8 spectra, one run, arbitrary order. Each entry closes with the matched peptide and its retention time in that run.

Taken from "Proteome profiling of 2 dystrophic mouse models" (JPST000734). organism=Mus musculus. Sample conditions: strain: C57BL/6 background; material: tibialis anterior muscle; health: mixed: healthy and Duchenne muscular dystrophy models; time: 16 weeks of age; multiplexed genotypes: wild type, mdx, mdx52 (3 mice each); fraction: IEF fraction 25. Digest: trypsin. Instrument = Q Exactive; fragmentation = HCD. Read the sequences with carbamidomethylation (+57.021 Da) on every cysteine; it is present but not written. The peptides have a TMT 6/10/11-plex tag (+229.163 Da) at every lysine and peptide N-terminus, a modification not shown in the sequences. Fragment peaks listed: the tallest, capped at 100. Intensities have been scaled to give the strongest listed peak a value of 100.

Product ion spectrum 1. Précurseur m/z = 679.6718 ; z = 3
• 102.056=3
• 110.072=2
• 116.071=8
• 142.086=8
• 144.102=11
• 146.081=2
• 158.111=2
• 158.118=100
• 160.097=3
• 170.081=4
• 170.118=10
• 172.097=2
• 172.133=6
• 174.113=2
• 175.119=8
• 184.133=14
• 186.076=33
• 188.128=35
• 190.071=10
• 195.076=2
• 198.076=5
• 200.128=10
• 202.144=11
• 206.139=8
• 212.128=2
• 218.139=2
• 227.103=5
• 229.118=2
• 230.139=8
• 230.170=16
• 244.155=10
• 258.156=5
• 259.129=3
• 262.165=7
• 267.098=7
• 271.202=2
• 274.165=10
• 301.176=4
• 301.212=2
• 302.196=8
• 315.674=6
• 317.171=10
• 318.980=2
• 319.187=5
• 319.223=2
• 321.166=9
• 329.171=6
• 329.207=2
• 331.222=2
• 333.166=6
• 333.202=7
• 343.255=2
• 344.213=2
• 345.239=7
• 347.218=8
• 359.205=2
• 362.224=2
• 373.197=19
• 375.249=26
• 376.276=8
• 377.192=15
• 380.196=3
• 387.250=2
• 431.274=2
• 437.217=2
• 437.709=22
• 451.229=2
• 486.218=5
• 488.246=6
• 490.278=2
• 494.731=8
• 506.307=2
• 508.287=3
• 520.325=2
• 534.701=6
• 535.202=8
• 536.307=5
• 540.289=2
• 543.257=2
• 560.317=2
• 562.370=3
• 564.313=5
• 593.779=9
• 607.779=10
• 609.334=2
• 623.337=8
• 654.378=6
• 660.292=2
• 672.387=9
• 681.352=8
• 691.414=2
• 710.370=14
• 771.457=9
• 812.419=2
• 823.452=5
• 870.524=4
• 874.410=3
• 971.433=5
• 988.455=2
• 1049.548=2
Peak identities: 376.276: y1 +K, 536.307: y2 +C, 623.337: y3 +S, 710.370: y4 +S, 823.452: y5 +L, 1049.548: y7 +PE, 315.674: b3++ +ERD, 380.196: b4++ +E, 874.410: b5 +D, 437.709: b5++, 988.455: b6 +N, 494.731: b6++, 543.257: b7++ +P, 607.779: b8++ +E, 971.433: b6-NH3, 486.218: b6-NH3++, 331.222: a1, 102.056: imm. E, 230.170: tag ion
Candidate: ERDEDNPELSSCK - 0.99
Retention time: 24.2 min

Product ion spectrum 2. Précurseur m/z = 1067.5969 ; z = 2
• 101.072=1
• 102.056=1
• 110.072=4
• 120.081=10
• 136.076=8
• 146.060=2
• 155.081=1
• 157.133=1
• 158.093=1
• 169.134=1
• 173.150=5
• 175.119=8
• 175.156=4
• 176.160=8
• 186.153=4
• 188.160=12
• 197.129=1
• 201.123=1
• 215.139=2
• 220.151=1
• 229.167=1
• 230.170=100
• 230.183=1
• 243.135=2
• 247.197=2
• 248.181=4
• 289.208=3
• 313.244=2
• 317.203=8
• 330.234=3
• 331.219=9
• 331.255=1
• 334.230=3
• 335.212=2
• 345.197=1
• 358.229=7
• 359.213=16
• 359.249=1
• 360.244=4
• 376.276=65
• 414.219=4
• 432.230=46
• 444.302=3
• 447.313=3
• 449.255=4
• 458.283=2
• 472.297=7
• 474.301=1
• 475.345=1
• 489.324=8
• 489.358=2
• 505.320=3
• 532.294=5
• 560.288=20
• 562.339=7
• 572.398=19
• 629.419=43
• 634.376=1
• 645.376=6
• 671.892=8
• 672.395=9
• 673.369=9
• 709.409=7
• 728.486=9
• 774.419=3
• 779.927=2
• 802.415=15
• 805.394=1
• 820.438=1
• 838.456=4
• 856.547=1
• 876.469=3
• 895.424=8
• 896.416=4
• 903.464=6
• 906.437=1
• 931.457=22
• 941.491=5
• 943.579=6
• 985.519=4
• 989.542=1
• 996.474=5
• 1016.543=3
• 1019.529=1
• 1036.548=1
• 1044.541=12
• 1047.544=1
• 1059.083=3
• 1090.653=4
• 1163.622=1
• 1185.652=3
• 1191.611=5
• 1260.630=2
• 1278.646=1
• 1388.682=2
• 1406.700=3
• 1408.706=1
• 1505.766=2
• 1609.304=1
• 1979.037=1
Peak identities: 376.276: y1 +K, 475.345: y2 +V, 572.398: y3 +P, 629.419: y4 +G, 728.486: y5 +V, 856.547: y6 +Q, 943.579: y7 +S, 472.297: y7++, 1090.653: y8 +F, 317.203: b1 +S, 432.230: b2 +D, 560.288: b3 +Q, 673.369: b4 +L, 802.415: b5 +E, 931.457: b6 +E, 1044.541: b7 +L, 1191.611: b8 +F, 1278.646: b9 +S, 1406.700: b10 +Q, 1505.766: b11 +V, 359.249: y1-NH3, 414.219: b2-H2O, 1260.630: b9-H2O, 1388.682: b10-H2O, 289.208: a1, 532.294: a3, 645.376: a4, 774.419: a5, 903.464: a6, 1016.543: a7, 1163.622: a8, 1059.083: precursor-NH3++, 155.081: internal-GP, 169.134: internal-PV-CO, 197.129: internal-PV, 215.139: internal-LE-CO, 243.135: internal-LE, 101.072: imm. Q, 102.056: imm. E, 120.081: imm. F, 230.170: tag ion
Candidate: SDQLEELFSQVGPVK - 0.99
Retention time: 58.5 min

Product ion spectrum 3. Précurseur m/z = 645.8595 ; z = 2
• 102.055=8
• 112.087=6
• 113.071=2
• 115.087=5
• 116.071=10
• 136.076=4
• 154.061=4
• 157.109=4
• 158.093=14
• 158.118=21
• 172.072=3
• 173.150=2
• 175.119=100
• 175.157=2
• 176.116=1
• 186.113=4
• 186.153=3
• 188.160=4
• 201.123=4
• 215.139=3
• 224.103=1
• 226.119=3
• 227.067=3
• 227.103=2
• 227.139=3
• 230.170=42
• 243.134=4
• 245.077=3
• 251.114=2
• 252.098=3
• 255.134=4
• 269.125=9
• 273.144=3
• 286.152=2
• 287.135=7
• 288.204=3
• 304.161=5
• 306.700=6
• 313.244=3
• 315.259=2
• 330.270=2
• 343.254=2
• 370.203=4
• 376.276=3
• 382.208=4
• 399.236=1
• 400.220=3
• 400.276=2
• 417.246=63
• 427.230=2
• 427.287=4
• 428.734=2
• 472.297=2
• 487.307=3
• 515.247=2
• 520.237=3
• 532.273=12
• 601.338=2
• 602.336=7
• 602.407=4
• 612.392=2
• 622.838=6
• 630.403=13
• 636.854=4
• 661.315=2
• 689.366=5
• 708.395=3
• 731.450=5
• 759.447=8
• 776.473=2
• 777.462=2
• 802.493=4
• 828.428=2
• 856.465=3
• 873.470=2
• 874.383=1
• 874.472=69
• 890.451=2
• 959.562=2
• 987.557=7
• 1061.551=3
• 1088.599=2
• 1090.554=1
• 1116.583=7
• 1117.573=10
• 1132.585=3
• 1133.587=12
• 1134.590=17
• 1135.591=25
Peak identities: 175.119: y1 +R, 304.161: y2 +E, 417.246: y3 +L, 532.273: y4 +D, 343.254: b1 +L, 472.297: b2 +E, 759.447: b5 +SLS, 874.472: b6 +D, 987.557: b7 +L, 157.109: y1-H2O, 158.093: y1-NH3, 286.152: y2-H2O, 287.135: y2-NH3, 399.236: y3-H2O, 400.220: y3-NH3, 515.247: y4-NH3, 856.465: b6-H2O, 315.259: a1, 731.450: a5, 959.562: a7, 636.854: precursor-H2O++, 201.123: internal-SL, 215.139: internal-LE-CO, 243.134: internal-LE, 102.055: imm. E, 112.087: imm. R-NH3, 230.170: tag ion
Candidate: LESLSDLER - 0.99
Retention time: 45.2 min

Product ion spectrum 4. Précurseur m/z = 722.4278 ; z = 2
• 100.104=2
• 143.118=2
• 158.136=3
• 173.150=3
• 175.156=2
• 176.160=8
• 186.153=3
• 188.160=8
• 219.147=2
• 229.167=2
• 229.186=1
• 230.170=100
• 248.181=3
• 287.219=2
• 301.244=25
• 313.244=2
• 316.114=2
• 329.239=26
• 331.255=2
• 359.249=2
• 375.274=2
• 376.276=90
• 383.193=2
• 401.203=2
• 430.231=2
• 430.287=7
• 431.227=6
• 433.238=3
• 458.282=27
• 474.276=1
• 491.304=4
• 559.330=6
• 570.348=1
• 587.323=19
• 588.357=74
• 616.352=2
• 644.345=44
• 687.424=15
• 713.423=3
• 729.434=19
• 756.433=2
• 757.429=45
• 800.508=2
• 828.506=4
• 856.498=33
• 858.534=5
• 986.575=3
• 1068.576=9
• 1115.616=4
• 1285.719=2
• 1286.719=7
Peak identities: 376.276: y1 +K, 491.304: y2 +D, 588.357: y3 +P, 687.424: y4 +V, 800.508: y5 +I, 986.575: y7 +EG, 1115.616: y8 +E, 329.239: b1 +V, 458.282: b2 +E, 587.323: b3 +E, 644.345: b4 +G, 757.429: b5 +I, 856.498: b6 +V, 1068.576: b8 +PD, 359.249: y1-NH3, 474.276: y2-NH3, 570.348: y3-H2O, 301.244: a1, 430.287: a2, 559.330: a3, 616.352: a4, 729.434: a5, 828.506: a6, 713.423: precursor-H2O++, 316.114: internal-EEG, 230.170: tag ion
Candidate: VEEGIVPDK - 0.99
Retention time: 42.3 min

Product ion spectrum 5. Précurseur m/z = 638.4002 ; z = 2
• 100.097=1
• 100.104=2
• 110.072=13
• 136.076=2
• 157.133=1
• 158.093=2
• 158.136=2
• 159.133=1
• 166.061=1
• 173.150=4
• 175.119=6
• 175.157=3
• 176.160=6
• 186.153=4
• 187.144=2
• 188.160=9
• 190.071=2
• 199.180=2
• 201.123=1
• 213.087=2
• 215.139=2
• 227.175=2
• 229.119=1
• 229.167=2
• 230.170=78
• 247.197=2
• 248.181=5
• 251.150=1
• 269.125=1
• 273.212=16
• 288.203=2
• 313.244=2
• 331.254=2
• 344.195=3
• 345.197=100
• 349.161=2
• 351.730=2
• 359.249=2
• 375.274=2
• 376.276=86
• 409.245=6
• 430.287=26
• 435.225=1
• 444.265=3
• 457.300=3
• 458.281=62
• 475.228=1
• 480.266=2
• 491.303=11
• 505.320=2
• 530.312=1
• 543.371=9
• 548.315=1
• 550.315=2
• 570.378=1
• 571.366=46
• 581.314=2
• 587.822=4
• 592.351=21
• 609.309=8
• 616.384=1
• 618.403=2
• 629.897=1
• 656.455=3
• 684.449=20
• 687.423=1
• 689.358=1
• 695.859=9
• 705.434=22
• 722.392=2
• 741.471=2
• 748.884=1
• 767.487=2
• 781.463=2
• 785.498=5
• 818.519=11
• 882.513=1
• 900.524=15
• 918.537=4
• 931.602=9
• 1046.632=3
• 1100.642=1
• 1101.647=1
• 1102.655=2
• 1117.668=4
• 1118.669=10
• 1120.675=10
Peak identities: 376.276: y1 +K, 491.303: y2 +D, 592.351: y3 +T, 705.434: y4 +L, 818.519: y5 +I, 931.602: y6 +I, 345.197: b1 +D, 458.281: b2 +I, 571.366: b3 +I, 684.449: b4 +L, 785.498: b5 +T, 900.524: b6 +D, 359.249: y1-NH3, 687.423: y4-H2O, 457.300: y6-H2O++, 767.487: b5-H2O, 882.513: b6-H2O, 430.287: a2, 543.371: a3, 656.455: a4, 187.144: internal-LT-CO, 199.180: internal-II-CO, 215.139: internal-LT, 227.175: internal-II, 230.170: tag ion
Candidate: DIILTDK - 0.99
Retention time: 45.9 min

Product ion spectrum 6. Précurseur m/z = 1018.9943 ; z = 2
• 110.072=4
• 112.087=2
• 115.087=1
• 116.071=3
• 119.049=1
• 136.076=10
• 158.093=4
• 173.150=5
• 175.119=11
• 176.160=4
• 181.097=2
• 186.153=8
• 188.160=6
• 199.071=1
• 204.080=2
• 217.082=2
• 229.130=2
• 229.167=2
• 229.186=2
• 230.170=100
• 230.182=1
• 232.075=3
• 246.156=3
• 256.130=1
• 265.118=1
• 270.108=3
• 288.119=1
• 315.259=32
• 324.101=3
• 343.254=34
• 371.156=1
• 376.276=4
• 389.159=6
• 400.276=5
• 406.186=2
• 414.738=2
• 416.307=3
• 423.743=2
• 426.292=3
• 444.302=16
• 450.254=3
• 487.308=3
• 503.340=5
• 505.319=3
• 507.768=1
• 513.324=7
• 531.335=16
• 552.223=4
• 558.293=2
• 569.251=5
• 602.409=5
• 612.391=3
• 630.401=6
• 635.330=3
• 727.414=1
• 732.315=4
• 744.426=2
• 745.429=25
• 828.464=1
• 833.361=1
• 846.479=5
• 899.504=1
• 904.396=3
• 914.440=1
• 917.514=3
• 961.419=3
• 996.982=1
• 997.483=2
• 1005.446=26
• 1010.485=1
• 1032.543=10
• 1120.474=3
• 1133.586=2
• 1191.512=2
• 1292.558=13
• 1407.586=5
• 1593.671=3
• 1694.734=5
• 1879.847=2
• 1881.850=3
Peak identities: 175.119: y1 +R, 246.156: y2 +A, 406.186: y3 +C, 569.251: y4 +Y, 732.315: y5 +Y, 833.361: y6 +T, 904.396: y7 +A, 1005.446: y8 +T, 1120.474: y9 +D, 1191.512: y10 +A, 1292.558: y11 +T, 1407.586: y12 +D, 1593.671: y14 +SV, 1694.734: y15 +T, 343.254: b1 +I, 444.302: b2 +T, 531.335: b3 +S, 630.401: b4 +V, 745.429: b5 +D, 846.479: b6 +T, 917.514: b7 +A, 1032.543: b8 +D, 1133.586: b9 +T, 158.093: y1-NH3, 229.130: y2-NH3, 389.159: y3-NH3, 552.223: y4-NH3, 426.292: b2-H2O, 513.324: b3-H2O, 612.391: b4-H2O, 727.414: b5-H2O, 828.464: b6-H2O, 899.504: b7-H2O, 315.259: a1, 416.307: a2, 503.340: a3, 602.409: a4, 1010.485: precursor-NH3++, 199.071: internal-DT-H2O, 204.080: internal-CA-CO, 217.082: internal-DT, 232.075: internal-CA, 265.118: internal-TY, 270.108: internal-DTA-H2O, 288.119: internal-DTA, 324.101: internal-YC, 112.087: imm. R-NH3, 136.076: imm. Y, 230.170: tag ion
Candidate: ITSVDTADTATYYCAR - 0.99
Retention time: 44.2 min

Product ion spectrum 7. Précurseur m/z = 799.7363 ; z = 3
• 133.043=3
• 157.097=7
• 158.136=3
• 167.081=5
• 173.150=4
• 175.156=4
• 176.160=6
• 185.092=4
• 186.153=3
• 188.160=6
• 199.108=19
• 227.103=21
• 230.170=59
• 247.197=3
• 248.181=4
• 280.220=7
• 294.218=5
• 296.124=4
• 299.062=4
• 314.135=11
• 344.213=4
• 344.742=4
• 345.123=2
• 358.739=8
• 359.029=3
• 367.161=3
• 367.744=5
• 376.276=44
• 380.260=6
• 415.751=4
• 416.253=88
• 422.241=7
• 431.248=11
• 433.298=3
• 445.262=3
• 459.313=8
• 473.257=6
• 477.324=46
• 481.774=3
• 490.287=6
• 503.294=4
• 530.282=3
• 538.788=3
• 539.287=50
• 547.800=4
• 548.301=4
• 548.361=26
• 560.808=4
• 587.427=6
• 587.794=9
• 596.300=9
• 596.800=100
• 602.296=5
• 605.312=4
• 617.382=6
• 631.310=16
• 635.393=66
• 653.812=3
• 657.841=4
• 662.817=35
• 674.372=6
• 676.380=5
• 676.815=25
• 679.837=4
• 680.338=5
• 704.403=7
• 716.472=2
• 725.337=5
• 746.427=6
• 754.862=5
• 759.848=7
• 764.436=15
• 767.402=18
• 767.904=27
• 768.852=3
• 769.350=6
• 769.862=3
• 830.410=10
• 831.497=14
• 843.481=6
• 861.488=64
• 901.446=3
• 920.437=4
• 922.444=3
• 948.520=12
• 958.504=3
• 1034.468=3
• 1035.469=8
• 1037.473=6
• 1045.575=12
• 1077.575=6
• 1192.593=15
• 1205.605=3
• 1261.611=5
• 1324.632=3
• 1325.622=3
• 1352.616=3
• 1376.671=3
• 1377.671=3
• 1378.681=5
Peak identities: 376.276: y1 +K, 477.324: y2 +T, 548.361: y3 +A, 635.393: y4 +S, 764.436: y5 +E, 861.488: y6 +P, 431.248: y6++, 948.520: y7 +S, 1045.575: y8 +P, 1205.605: y9 +C, 587.427: b1 +K, 294.218: b1++, 716.472: b2 +E, 358.739: b2++, 831.497: b3 +D, 416.253: b3++, 481.774: b4++ +M, 1077.575: b5 +D, 539.287: b5++, 1192.593: b6 +D, 596.800: b6++, 1352.616: b7 +C, 676.815: b7++, 725.337: b8++ +P, 768.852: b9++ +S, 459.313: y2-H2O, 617.382: y4-H2O, 746.427: y5-H2O, 843.481: y6-H2O, 422.241: y6-H2O++, 473.257: b4-NH3++, 530.282: b5-H2O++, 587.794: b6-H2O++, 759.848: b9-H2O++, 1324.632: a7, 157.097: internal-PS-CO, 167.081: internal-PS-H2O, 185.092: internal-PS, 199.108: internal-PE-CO, 227.103: internal-PE, 296.124: internal-SPE-H2O, 314.135: internal-SPE, 345.123: internal-CPS, 133.043: imm. C(cam), 230.170: tag ion
Candidate: KEDMDDCPSPESATK - 0.99
Retention time: 30.6 min

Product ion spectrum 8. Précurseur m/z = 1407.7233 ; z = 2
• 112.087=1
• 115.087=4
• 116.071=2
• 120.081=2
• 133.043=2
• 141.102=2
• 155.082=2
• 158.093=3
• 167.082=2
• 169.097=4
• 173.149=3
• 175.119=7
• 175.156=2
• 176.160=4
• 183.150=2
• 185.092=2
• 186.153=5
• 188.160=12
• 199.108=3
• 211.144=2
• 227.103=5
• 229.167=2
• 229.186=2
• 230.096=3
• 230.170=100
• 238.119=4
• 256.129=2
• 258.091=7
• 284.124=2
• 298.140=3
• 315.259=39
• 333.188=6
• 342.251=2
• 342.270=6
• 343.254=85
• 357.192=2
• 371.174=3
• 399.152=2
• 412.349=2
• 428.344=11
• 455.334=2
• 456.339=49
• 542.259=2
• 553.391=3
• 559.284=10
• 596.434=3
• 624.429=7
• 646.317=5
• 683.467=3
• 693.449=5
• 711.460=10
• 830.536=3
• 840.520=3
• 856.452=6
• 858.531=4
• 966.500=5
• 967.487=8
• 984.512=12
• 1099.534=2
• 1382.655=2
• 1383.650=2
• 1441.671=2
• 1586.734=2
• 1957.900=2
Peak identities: 175.119: y1 +R, 333.188: y3 +AS, 559.284: y5 +PE, 646.317: y6 +S, 856.452: y8 +PL, 984.512: y9 +Q, 1099.534: y10 +D, 1382.655: y13 +PGE, 1586.734: y15 +FG, 343.254: b1 +L, 456.339: b2 +L, 553.391: b3 +P, 624.429: b4 +A, 711.460: b5 +S, 858.531: b6 +F, 158.093: y1-NH3, 542.259: y5-NH3, 966.500: y9-H2O, 967.487: y9-NH3, 693.449: b5-H2O, 840.520: b6-H2O, 315.259: a1, 428.344: a2, 596.434: a4, 683.467: a5, 830.536: a6, 141.102: internal-PA-CO, 155.082: internal-GP, 167.082: internal-SP-H2O, 169.097: internal-PA, 183.150: internal-LP-CO, 185.092: internal-SP, 199.108: internal-PE-CO, 211.144: internal-LP, 227.103: internal-PE, 230.096: internal-PC-CO, 238.119: internal-PAS-H2O, 256.129: internal-PAS, 258.091: internal-PC, 284.124: internal-PGE, 298.140: internal-PEA, 371.174: internal-PCI, 399.152: internal-PGED, 112.087: imm. R-NH3, 120.081: imm. F, 133.043: imm. C(cam), 230.170: tag ion, 1383.650: y13 isotope
Candidate: LLPASFPCIFGPGEDQPLSPEASR - 0.99
Retention time: 60.4 min